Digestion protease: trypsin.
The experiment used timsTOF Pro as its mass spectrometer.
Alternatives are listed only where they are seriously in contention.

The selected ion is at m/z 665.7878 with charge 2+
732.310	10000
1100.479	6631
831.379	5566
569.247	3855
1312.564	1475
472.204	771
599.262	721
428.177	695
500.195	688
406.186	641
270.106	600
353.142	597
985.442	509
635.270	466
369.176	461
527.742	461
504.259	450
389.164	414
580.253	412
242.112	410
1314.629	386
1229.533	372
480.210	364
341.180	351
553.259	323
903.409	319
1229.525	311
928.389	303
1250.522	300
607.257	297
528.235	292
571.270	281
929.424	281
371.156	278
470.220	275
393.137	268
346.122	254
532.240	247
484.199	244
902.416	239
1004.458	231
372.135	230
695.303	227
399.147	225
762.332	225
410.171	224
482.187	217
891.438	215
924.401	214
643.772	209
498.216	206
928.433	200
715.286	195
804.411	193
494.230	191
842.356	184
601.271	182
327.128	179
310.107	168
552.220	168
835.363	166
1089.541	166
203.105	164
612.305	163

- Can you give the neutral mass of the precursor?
  Taking the proton mass 1.00728 off the m/z and then multiplying by 2 gives 1329.561 Da.

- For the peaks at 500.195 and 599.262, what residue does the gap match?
  The gap is 99.067, which matches valine (V), residue mass 99.068.

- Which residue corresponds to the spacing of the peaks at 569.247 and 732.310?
  The interval measures 163.063 and matches tyrosine (Y), residue mass 163.063.

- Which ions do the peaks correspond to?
  y3 +C[Carbamidomethyl]AR at 406.19; y4 +Y at 569.25; y5 +Y at 732.31; y6 +V at 831.38; y7 +A at 902.42; b5 at 500.20; b6 +V at 599.26; b7 +Y at 762.33; y3-NH3 at 389.16; y4-NH3 at 552.22; y5-NH3 at 715.29; b5-H2O at 482.19; a5 at 472.20; a6 at 571.27

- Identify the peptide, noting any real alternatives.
  PEDSAVYYC[Carbamidomethyl]AR (0.85)

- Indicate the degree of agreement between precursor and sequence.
  The calculated m/z comes out at 665.7903, for an error of -3.7 ppm.

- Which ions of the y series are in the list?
  y3, y4, y5, y6 and y7.